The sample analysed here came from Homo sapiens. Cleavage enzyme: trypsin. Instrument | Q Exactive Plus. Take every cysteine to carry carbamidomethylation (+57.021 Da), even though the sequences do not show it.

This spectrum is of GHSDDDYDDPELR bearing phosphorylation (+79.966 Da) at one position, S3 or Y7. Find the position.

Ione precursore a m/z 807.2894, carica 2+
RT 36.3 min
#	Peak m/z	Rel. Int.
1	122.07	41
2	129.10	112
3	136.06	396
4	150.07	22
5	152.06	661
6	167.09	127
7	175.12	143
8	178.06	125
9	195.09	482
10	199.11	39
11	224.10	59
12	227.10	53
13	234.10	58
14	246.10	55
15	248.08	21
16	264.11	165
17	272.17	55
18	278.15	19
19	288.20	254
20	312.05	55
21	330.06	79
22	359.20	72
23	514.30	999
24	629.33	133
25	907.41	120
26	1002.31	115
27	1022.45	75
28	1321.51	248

S3 is the modified position, so the peptide reads GHS(+79.97)DDDYDDPELR. Looking at y7 at 907.41 and y8 at 1022.45, the match is with S3, not with Y7.

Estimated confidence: firm, 99%
Fragment annotation: y1 = 175.12, b2 = 195.09, int(PE-CO) = 199.11, int(PE) = 227.10, b3-H3PO4 = 264.11, y2 = 288.20, y4 = 514.30, y5 = 629.33, y7 = 907.41, b9-H3PO4 = 1002.31, y8 = 1022.45, y11-H3PO4 = 1321.51